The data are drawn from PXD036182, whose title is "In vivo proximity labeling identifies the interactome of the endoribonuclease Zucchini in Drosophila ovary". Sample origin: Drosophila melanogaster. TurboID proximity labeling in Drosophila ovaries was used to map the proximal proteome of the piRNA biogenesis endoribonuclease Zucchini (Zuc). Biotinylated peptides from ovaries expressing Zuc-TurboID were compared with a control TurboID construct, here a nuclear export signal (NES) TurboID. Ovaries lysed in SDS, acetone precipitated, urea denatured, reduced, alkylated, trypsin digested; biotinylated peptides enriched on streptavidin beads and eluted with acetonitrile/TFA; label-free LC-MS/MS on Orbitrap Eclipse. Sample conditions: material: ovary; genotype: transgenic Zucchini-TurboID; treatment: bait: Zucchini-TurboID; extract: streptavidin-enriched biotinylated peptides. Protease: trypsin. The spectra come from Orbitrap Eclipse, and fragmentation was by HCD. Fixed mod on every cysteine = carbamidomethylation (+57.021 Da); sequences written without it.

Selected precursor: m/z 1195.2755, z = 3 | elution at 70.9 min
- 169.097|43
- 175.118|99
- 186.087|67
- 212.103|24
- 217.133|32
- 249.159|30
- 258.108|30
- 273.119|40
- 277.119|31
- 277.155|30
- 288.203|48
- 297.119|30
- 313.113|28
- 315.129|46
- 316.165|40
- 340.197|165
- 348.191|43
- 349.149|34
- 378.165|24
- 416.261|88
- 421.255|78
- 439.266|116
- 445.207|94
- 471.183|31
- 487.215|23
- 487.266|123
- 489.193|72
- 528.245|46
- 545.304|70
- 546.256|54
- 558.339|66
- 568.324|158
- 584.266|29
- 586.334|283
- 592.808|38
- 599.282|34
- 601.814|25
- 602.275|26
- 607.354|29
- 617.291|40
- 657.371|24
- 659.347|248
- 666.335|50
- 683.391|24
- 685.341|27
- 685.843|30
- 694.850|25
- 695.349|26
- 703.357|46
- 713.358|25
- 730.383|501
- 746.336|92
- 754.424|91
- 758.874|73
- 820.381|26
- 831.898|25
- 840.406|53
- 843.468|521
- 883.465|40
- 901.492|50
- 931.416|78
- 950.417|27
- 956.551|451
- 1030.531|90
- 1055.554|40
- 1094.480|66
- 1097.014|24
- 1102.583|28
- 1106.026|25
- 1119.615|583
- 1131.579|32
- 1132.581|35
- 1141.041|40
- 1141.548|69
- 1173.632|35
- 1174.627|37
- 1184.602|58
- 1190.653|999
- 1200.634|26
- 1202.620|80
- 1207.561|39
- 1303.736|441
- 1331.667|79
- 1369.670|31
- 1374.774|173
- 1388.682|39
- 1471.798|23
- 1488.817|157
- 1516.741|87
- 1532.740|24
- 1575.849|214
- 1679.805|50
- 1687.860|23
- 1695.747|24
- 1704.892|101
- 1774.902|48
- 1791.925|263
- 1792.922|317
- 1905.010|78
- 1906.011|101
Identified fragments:
mz,ion
1190.653,y10
1119.615,y9
843.468,y7
730.383,y6
956.551,y8
1303.736,y11
1792.922,y16 M+1
586.334,b6
1791.925,y16
659.347,y5
1575.849,y14
1374.774,y12
340.197,internal PGGK
568.324,b6-18
1488.817,y13
487.266,b5
439.266,internal PGGKV
1704.892,y15
1906.011,y17 M+1
175.118,y1
445.207,internal PAFE
754.424,b8
1030.531,b10
416.261,y3
1516.741,b15
1202.620,b12
1331.667,b13
1905.010,y17
758.874,b15^2+
545.304,y4
1141.548,b22^2+ M+1
186.087,internal GQ
558.339,a6
1184.602,b12-18
546.256,internal PAFET
840.406,b16^2+
901.492,b9
1679.805,b16
666.335,b13^2+
288.203,y2
315.129,internal EGQ
348.191,internal IAY
169.097,internal PA
316.165,internal PAF
1141.041,b22^2+
273.119,internal SNA
617.291,internal PAFETA
1388.682,b14
592.808,b12-18^2+
1174.627,a12
1132.581,b11 M+1
1173.632,y10-17
349.149,internal GQY
217.133,a2
1131.579,b11
277.119,internal FE
277.155,internal YL
249.159,internal YL-28
258.108,internal EQ
297.119,internal EGQ-18
685.843,b14-18^2+
1102.583,y9-17
695.349,b14^2+ M+1
831.898,b16-17^2+
713.358,y6-17
601.814,b12^2+
694.850,b14^2+
378.165,internal FET
683.391,b7
1097.014,b21-17^2+
212.103,internal PGG
1471.798,y13-17
1687.860,y15-17
Proposed peptides:
* FPGGKVPAFETAEGQYLSESNAIAYLLANEQLR [near certain]
Mods: none | Molecular formula: C162H247N41O51 | Explained intensity: 89% | Measured neutral mass: 3582.805 Da